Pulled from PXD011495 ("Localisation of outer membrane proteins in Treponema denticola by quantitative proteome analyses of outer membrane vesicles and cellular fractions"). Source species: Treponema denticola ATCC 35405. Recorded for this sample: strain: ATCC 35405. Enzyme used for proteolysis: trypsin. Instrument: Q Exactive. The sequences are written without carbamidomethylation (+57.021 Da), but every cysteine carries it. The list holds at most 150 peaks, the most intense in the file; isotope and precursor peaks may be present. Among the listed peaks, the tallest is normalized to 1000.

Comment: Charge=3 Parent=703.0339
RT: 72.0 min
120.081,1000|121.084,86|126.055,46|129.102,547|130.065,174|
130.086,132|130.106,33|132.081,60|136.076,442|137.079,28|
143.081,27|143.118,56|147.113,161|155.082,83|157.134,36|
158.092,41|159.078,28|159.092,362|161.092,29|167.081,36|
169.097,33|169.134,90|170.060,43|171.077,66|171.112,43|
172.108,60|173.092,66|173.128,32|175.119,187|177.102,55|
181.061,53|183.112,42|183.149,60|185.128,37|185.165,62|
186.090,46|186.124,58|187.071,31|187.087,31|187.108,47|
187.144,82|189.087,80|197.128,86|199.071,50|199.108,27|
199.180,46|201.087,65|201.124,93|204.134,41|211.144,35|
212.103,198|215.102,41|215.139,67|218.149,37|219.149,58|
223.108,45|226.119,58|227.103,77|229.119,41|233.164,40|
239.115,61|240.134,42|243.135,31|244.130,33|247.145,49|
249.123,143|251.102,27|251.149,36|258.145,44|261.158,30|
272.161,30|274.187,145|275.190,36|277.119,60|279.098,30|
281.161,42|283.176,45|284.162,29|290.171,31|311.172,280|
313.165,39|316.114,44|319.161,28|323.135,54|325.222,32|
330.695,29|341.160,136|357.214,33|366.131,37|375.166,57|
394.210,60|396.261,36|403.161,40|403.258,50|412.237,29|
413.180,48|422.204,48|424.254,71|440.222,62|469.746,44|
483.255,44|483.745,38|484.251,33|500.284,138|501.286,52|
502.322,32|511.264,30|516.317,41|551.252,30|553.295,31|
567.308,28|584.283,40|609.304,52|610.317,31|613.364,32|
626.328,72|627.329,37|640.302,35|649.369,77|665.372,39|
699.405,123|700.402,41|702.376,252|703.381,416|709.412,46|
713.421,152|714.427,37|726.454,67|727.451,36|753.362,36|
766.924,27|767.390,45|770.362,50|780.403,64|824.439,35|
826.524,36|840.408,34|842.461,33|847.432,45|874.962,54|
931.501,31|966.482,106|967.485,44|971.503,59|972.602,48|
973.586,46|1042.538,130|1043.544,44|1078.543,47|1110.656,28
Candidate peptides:
  WDKPVPGWVAE[Methyl]EPNVIEK | 15%
  WDKPVPGWVAEE[Methyl]PNVIEK | 15%
  WDKPVPGWVAEEPNVIE[Methyl]K | 10%
The site of the modification is ambiguous.
Identified fragments under the best match:
129.102	y1-H2O
130.086	y1-NH3
130.106	y1-H2O 13C
147.113	y1
159.092	imm(W)
258.145	y2-H2O
413.180	b3-NH3
483.745	b8++
484.251	b8++ 13C
609.304	b5-NH3
626.328	b5
627.329	b5 13C
699.405	y6
700.402	y6 13C
780.403	b7
966.482	b8
967.485	b8 13C
971.503	y8
1042.538	y9
1043.544	y9 13C